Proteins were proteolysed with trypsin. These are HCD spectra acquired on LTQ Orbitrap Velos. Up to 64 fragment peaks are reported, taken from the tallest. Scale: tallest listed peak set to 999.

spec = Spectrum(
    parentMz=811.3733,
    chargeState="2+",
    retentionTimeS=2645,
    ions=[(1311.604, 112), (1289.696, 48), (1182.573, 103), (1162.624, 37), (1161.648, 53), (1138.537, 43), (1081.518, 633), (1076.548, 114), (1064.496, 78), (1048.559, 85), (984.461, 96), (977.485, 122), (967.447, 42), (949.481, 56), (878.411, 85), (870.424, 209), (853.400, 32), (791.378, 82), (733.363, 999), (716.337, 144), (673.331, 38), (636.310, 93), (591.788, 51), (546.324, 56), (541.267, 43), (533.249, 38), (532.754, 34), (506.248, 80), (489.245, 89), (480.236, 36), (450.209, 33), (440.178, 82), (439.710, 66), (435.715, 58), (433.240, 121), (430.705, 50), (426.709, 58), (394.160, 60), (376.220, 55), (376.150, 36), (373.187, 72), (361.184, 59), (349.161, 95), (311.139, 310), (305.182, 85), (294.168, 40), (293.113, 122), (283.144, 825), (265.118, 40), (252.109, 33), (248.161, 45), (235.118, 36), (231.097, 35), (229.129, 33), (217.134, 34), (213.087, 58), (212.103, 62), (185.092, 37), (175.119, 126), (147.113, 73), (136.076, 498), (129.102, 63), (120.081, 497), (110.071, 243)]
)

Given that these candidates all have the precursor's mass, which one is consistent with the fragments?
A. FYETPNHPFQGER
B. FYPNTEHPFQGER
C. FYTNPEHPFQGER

Option A.

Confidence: 0.99
Fragment matches: 733.36 = y6+, 283.14 = a2+, 1081.52 = y9+, 136.08 = imm. Y, 120.08 = imm. F, 311.14 = b2+, 110.07 = imm. H, 870.42 = y7+, 716.34 = y6-NH3+, 175.12 = y1+, 293.11 = int. YE, 1311.60 = y11+, 1182.57 = y10+, 984.46 = y8+, 349.16 = int. PNH, 636.31 = y5+, 489.25 = y4+, 440.18 = b3+, 1064.50 = y9-NH3+, 373.19 = int. PFQ, 212.10 = int. PN, 394.16 = int. YET, 361.18 = y3+, 213.09 = int. ET-H2O, 426.71 = y7-H2O++, 435.72 = y7++, 591.79 = y10++, 541.27 = y9++, 967.45 = y8-NH3+, 265.12 = int. YE-CO, 235.12 = int. HP, 376.15 = int. YET-H2O, 231.10 = int. ET, 532.75 = y9-NH3++, 252.11 = int. NH, 450.21 = int. TPNH, 853.40 = y7-NH3+
Further peaks fit a co-eluting peptide: RHPDIGDSVVIGAGTK (2+, m/z 811.43): 147.11 = y1+, 248.16 = y2+, 294.17 = b2+, 305.18 = y3+, 376.22 = y4+, 433.24 = y5+, 506.25 = b4+, 546.32 = y6+, 791.38 = b7+, 878.41 = b8+, 977.49 = b9+, 1076.55 = b10+